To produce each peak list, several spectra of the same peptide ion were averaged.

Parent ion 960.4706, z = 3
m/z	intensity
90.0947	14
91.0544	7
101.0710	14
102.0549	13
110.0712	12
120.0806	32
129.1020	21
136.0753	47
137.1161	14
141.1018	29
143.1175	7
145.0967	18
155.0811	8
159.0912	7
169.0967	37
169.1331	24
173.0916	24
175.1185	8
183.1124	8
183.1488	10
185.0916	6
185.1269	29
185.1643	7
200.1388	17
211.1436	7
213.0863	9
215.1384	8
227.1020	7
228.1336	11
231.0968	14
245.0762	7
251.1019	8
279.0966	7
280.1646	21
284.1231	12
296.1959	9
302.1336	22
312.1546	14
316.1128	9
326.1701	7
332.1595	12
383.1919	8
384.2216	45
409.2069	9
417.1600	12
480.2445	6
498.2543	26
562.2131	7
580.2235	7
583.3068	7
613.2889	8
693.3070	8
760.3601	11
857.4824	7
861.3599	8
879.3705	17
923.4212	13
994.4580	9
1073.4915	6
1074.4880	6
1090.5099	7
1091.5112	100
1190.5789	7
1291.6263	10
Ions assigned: 101.0710 -> Imm-Q, 102.0549 -> Imm-E, 120.0806 -> Imm-F, 136.0753 -> Imm-Y, 141.1018 -> int(PA-CO), 145.0967 -> a2, 155.0811 -> b2-H2O, 169.0967 -> int(PA), 173.0916 -> b2, 185.1269 -> y1, 213.0863 -> int(TE-H2O), 215.1384 -> int(IT), 227.1020 -> int(EP), 231.0968 -> int(TE), 245.0762 -> int(ED), 251.1019 -> int(DY-CO), 279.0966 -> int(DY), 284.1231 -> b3-H2O, 302.1336 -> b3, 316.1128 -> int(AED), 326.1701 -> int(EPV), 332.1595 -> int(PAY), 383.1919 -> int(GEPV), 384.2216 -> y3, 417.1600 -> b4, 498.2543 -> int(PVTEA), 562.2131 -> b5-H2O, 580.2235 -> b5, 613.2889 -> y5, 693.3070 -> b6, 760.3601 -> y6, 861.3599 -> b8-H2O, 879.3705 -> b8, 923.4212 -> y7, 994.4580 -> y8, 1073.4915 -> y9-H2O, 1074.4880 -> y9-NH3, 1091.5112 -> y9, 1190.5789 -> y10, 1291.6263 -> y11
ID: TAEDYLGEPVTEAVITVPAYFNDAQR(+10) (near certain, 99%)
Modified residues: a heavy SILAC label on R26; Chemical formula: C122[13C]6H193N27[15N]4O44; Monoisotopic mass: 2878.3900 Da; Intensity explained: 72%; Taxon: Escherichia coli; Order taken from the database: T1-A2, G7-E8, P9-I15, N22-D23, A24-Q25

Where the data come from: The sample was taken from Escherichia coli. Peptide fragmentation: HCD.